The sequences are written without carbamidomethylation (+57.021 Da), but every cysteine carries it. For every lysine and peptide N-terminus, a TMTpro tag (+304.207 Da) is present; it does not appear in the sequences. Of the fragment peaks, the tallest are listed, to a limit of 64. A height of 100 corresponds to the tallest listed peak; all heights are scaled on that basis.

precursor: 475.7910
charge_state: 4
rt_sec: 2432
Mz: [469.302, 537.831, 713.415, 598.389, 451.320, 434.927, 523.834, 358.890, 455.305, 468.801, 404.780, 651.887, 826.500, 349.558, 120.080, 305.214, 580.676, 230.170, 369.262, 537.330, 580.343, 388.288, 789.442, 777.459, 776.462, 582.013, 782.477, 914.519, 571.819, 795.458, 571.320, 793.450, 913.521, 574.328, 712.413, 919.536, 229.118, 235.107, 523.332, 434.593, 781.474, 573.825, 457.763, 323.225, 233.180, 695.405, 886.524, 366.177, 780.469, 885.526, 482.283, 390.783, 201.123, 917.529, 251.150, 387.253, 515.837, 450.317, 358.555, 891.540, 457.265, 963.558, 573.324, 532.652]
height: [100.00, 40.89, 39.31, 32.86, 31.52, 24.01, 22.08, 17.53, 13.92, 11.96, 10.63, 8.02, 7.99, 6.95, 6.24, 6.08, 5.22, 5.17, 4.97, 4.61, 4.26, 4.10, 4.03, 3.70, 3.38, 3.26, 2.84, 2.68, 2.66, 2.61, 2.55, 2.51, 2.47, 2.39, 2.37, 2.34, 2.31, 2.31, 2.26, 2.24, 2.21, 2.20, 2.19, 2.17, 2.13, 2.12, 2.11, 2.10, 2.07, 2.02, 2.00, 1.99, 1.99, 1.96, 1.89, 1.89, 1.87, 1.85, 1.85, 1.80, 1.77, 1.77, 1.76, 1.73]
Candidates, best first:
1. KAEHLDFK: confident, 99%
PTMs: only the fixed ones
Elemental formula: C69[13C]21H145N15[15N]6O22
Precursor mass error: -2.7 ppm
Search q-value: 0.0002
From protein: E3 SUMO-protein ligase RanBP2 (RANBP2, P49792)
Position in protein: 3178-3185
Organism: Homo sapiens
Neutral mass: 1899.135 Da
Identified fragments: [(469.302, "b3²⁺"), (537.831, "b4²⁺"), (713.415, "y3"), (598.389, "y2"), (451.320, "y1"), (434.927, "b6³⁺"), (358.890, "b4³⁺"), (404.780, "b2²⁺"), (651.887, "b6²⁺"), (826.500, "y4"), (120.080, "immonium F"), (305.214, "tag ion"), (369.262, "b1²⁺"), (229.118, "int LD"), (695.405, "y3-H2O"), (366.177, "int HLD"), (482.283, "y5²⁺"), (201.123, "int LD-CO"), (251.150, "int HL"), (963.558, "y5")]

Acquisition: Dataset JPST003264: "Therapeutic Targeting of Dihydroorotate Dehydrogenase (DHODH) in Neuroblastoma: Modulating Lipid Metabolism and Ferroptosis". The sample analysed here came from Homo sapiens. Conditions of this sample: strain: SK-N-BE(2)C; material: cells; medium: DMEM with 10% fetal bovine serum; mixed conditions: Regorafenib vs DMSO vehicle, DHODH shRNA knockdown vs LacZ control; fraction: fraction 7. Proteins were digested with trypsin. Recorded with HCD fragmentation (instrument: Orbitrap Fusion Lumos).